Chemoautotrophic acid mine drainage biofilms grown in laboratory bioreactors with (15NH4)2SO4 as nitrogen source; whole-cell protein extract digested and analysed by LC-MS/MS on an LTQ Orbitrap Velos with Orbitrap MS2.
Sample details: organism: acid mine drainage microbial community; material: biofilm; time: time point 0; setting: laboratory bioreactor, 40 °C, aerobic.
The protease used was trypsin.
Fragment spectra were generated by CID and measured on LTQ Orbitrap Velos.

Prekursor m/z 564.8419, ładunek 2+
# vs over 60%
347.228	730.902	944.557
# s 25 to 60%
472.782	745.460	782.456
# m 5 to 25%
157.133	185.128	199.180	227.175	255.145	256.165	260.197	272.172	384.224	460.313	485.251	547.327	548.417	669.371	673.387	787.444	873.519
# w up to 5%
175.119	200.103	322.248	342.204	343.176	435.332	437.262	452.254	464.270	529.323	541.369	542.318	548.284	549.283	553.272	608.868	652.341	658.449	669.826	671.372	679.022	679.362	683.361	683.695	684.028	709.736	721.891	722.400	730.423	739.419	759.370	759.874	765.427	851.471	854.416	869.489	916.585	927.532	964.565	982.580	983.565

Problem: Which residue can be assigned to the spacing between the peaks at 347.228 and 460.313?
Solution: The gap comes to 113.085. The residue that fits is leucine or isoleucine (L/I), residue mass 113.084.

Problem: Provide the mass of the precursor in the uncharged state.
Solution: By the relation M = (m/z − 1.00728) × 2, M is 1127.669 Da.

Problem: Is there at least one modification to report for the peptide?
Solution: No reportable modification.

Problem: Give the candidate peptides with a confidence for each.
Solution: AIAQWVLSLK, secure

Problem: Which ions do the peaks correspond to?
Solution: 347.228 -> y3, 944.557 -> y8, 782.456 -> b7, 472.782 -> y8 2+, 745.460 -> y6, 460.313 -> y4, 669.371 -> b6, 873.519 -> y7, 485.251 -> internal AQWV, 384.224 -> b4, 185.128 -> b2, 157.133 -> a2, 256.165 -> b3, 260.197 -> y2, 765.427 -> b7-NH3, 869.489 -> b8, 982.580 -> b9, 437.262 -> y7 2+, 964.565 -> b9-H2O, 927.532 -> y8-NH3, 553.272 -> b5-NH3, 652.341 -> b6-NH3, 541.369 -> y5-H2O, 200.103 -> internal AQ, 851.471 -> b8-H2O, 464.270 -> y8-NH3 2+, 529.323 -> y9 2+

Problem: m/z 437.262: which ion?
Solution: The signal at m/z 437.262 is annotated y7 2+: the last 7 residues (QWVLSLK), charge 2+.

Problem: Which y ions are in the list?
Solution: y2, y3, y4, y6, y7, y8 and y9.